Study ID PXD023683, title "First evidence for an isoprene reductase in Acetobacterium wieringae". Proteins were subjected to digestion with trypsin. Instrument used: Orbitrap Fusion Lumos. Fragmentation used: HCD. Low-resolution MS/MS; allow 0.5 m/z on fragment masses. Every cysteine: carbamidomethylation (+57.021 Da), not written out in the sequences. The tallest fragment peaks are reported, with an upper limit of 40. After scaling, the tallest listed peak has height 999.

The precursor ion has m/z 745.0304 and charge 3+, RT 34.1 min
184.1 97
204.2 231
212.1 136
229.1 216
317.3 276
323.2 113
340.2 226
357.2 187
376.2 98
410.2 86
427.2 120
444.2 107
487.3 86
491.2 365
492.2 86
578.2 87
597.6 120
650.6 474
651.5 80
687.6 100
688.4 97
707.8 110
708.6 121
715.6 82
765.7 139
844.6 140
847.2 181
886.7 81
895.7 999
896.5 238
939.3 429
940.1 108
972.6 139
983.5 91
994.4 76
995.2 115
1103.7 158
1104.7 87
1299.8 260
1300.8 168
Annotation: 895.7 = y16++, 650.6 = y12++, 939.3 = y17++, 317.3 = y3, 1299.8 = y12, 204.2 = y2, 340.2 = b3-NH3, 229.1 = b2, 357.2 = b3, 847.2 = y15++, 1300.8 = y12 M+1, 1103.7 = y10, 844.6 = y8, 765.7 = y14++, 972.6 = y9, 212.1 = b2-NH3, 427.2 = b4-NH3, 597.6 = y16+++, 707.8 = y13++, 444.2 = b4, 1104.7 = y10 M+1, 487.3 = y5, 410.2 = b7++, 715.6 = y7, 886.7 = y16-H2O++
Peptide call: NNQSPYDDPVMKEDIAVLGK [0.99]
Molecular formula: C96H153N25O34S
Monoisotopic mass: 2232.0732 Da
Mass error: -1.7 ppm
Explained intensity: 74%
Bonds covered: 14 of 19
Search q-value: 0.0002
Measured neutral mass: 2232.069 Da
Stretches of unproven order: P9-V10, D14-I15, A16-V17, G19-K20